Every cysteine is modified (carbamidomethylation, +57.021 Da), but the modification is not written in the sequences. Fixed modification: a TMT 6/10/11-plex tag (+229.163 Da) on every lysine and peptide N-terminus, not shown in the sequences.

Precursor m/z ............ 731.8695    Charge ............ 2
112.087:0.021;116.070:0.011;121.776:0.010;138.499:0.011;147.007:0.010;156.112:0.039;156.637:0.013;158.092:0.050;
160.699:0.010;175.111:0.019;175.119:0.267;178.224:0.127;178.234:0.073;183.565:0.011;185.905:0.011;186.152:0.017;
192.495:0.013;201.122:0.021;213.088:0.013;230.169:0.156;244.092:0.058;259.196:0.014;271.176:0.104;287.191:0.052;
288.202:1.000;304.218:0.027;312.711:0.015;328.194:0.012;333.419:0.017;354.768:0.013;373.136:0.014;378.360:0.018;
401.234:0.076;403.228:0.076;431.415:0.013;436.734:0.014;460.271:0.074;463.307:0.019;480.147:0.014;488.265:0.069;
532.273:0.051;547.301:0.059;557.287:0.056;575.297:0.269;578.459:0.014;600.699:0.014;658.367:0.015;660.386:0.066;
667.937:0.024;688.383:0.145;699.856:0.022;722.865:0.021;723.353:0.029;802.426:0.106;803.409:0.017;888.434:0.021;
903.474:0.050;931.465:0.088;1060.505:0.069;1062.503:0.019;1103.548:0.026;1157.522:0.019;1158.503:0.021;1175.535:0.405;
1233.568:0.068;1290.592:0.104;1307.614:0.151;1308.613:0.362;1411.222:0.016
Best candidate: GNSSINEEDLR, probability 99%
Mods: only the fixed ones | Chemical formula: C56[13C]4H100N17[15N]O24 | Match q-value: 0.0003 | Source protein: Dynein axonemal heavy chain 12 (Dnah12, Q923J6) | Position in protein: 2170-2180 | Precursor neutral mass: 1461.724 Da
Fragment annotation: {"112.087": "imm(R-NH3)", "158.092": "y1-NH3+", "175.119": "y1+", "201.122": "SI internal", "230.169": "whole tag", "244.092": "NE internal", "259.196": "a1+", "271.176": "y2-NH3+", "287.191": "b1+", "288.202": "y2+", "373.136": "NEE internal", "401.234": "b2+", "403.228": "y3+", "460.271": "a3+", "488.265": "b3+", "532.273": "y4+", "547.301": "a4+", "557.287": "b4-H2O+", "575.297": "b4+", "660.386": "a5+", "688.383": "b5+", "722.865": "prec-H2O++", "723.353": "prec-NH3++", "802.426": "b6+", "888.434": "y7+", "903.474": "a7+", "931.465": "b7+", "1060.505": "b8+", "1062.503": "y9+", "1157.522": "b9-H2O+", "1158.503": "b9-NH3+", "1175.535": "b9+"}

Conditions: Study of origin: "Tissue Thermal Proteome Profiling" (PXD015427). The sample material stems from Rattus norvegicus. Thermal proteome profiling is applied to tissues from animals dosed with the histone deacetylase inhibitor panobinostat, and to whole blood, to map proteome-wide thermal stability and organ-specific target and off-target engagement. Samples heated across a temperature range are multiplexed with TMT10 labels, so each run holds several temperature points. The digestion used trypsin. Note that the data were acquired on Q Exactive with HCD fragmentation.